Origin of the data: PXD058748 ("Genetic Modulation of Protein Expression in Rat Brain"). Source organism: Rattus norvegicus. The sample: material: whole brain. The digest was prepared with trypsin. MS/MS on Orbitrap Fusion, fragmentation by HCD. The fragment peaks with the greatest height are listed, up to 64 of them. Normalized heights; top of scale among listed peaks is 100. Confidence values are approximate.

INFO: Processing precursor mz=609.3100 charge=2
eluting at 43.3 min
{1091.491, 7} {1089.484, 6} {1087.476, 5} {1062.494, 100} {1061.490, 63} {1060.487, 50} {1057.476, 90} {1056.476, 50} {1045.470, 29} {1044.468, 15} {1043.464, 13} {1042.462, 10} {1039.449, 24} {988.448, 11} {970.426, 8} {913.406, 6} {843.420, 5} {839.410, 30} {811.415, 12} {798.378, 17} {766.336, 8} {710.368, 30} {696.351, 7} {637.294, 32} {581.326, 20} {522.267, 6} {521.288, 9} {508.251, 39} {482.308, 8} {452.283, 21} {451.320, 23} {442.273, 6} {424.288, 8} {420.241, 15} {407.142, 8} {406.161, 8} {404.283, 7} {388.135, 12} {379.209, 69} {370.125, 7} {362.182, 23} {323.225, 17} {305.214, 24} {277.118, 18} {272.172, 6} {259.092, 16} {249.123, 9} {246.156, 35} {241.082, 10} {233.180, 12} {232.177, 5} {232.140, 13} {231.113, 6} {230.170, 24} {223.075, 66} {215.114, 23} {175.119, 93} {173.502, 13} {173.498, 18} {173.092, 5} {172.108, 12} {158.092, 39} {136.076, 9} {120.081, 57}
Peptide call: [+304.2071]-DFEFEAR (very likely, 95%)
Error: +0.5 ppm | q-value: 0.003 | Order not fixed by the main ion series: F2-E3
Assignments:
immonium F	120.08
y1-NH3	158.09
y1	175.12
y2	246.16
tag ion	305.21
b1	420.24
y4	522.27
b3	696.35
y6	798.38
b4	843.42